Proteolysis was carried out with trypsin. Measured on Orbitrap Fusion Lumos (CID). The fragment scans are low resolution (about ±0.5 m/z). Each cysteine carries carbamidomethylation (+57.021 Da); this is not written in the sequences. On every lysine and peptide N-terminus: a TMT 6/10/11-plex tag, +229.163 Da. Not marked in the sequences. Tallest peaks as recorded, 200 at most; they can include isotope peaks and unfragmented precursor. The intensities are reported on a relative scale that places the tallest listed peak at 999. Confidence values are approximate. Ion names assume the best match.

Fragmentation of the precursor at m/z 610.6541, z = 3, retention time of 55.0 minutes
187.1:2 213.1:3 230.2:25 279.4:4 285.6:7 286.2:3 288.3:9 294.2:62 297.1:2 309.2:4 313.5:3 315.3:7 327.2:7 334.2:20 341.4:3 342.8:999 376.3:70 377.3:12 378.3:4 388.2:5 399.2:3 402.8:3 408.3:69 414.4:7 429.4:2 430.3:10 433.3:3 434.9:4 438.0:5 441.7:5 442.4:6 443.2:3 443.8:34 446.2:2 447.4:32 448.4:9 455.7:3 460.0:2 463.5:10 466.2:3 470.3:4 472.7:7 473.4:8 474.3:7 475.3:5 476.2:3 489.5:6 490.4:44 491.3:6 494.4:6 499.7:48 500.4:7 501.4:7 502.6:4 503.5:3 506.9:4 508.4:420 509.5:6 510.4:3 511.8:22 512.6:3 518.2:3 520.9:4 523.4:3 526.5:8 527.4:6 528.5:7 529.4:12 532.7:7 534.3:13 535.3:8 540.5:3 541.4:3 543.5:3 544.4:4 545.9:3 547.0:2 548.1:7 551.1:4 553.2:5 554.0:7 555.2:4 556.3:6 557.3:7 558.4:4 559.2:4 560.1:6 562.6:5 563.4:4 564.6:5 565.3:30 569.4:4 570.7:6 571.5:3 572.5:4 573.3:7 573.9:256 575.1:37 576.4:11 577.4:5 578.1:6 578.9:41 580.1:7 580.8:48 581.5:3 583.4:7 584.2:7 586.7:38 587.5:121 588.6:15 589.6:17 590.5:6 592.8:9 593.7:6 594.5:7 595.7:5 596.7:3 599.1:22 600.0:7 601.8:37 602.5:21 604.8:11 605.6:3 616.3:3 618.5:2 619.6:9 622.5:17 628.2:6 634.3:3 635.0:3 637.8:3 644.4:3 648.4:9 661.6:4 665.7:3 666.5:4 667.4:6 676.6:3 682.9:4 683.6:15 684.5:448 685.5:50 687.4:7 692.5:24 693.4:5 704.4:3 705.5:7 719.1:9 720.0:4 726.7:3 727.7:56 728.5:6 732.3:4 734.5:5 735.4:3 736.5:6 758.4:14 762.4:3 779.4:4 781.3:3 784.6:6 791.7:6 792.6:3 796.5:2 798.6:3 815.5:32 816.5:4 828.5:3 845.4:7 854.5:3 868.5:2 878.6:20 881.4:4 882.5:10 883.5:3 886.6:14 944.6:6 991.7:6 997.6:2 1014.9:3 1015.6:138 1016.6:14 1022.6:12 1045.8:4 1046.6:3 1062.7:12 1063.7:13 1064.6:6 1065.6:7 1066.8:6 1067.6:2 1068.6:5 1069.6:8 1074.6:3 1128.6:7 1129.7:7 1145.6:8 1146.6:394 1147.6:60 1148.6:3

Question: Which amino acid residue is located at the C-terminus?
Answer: The residue is lysine (K).

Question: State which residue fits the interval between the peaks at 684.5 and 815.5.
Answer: The match is methionine (M): gap 131.0, residue mass 131.0.

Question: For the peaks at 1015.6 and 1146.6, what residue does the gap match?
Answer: The spacing of 131.0 matches methionine (M), whose residue mass is 131.0.

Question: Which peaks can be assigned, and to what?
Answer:
- 294.2: y3++
- 342.8: y4++
- 376.3: y1
- 377.3: y1 13C
- 408.3: y5++
- 443.8: b6++
- 490.4: y2
- 491.3: y2 13C
- 508.4: b7++
- 573.9: b8++
- 587.5: y3
- 588.6: y3 13C
- 684.5: y4
- 685.5: y4 13C
- 815.5: y5
- 816.5: y5 13C
- 1015.6: b7
- 1016.6: b7 13C
- 1146.6: b8
- 1147.6: b8 13C

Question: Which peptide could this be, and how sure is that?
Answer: AIDDNQEMPPNK
Match confidence: 99%

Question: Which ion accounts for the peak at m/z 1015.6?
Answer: The peak at m/z 1015.6 belongs to b7, i.e. the first 7 residues (AIDDNQE), charge 1+.

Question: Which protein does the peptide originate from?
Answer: THO complex subunit 2 (THOC2, Q8NI27), residues 912 to 923.

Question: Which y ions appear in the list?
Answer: y1, y2, y3, y4 and y5.